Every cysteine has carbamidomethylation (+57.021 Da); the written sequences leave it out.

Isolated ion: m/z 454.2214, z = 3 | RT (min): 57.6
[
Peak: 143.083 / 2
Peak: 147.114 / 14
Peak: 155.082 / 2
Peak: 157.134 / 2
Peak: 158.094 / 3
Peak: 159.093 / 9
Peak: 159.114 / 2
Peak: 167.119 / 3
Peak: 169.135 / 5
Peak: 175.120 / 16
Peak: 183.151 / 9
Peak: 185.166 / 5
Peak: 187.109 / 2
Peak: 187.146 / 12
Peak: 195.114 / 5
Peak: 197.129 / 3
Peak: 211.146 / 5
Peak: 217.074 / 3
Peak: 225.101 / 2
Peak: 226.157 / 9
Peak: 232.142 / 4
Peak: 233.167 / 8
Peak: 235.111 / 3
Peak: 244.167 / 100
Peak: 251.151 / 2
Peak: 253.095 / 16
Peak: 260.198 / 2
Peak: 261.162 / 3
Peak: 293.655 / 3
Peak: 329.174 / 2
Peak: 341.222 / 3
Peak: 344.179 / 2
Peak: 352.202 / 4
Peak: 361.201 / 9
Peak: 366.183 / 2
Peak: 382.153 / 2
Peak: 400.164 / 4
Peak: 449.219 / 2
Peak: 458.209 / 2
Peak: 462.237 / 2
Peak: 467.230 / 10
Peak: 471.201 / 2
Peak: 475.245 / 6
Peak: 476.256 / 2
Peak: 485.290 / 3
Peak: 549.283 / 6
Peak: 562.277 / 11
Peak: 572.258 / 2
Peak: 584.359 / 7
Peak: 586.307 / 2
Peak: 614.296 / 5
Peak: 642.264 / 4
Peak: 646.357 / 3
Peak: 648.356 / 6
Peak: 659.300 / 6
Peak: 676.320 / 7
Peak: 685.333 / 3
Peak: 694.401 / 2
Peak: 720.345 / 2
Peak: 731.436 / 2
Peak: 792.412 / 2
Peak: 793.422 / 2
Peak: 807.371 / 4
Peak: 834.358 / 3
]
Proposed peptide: TIHDFANSNWR
Conf.: 0.99
Lower-ranked matches: none
Modifications: none
Formula: C60H85N19O18
Precursor mass error: +7.6 ppm
Bonds covered: 8 of 10
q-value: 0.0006
From protein: Uncharacterized protein (e96h0303, Q402D2)
Residues: 189-199
Fragment assignments: y1 = 175.120, y2 = 361.201, y3 = 475.245, y4 = 562.277, y5 = 676.320, b3 = 352.202, b4 = 467.230, b5 = 614.296, b6 = 685.333, y1-NH3 = 158.094, y2-NH3 = 344.179, y5-NH3 = 659.300, b2-H2O = 197.129, b4-H2O = 449.219, a2 = 187.146, a5 = 586.307, internal-IHD = 366.183, internal-HDF = 400.164, internal-HDFA = 471.201, Imm-W = 159.093

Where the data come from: The origin of the sample is Bombyx mori. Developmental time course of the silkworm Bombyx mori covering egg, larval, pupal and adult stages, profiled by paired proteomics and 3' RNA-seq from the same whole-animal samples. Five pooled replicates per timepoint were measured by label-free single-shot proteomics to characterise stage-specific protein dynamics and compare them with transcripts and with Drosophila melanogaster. Proteins were cut into peptides with trypsin. MS instrument: Orbitrap Exploris 480 | fragmentation: HCD.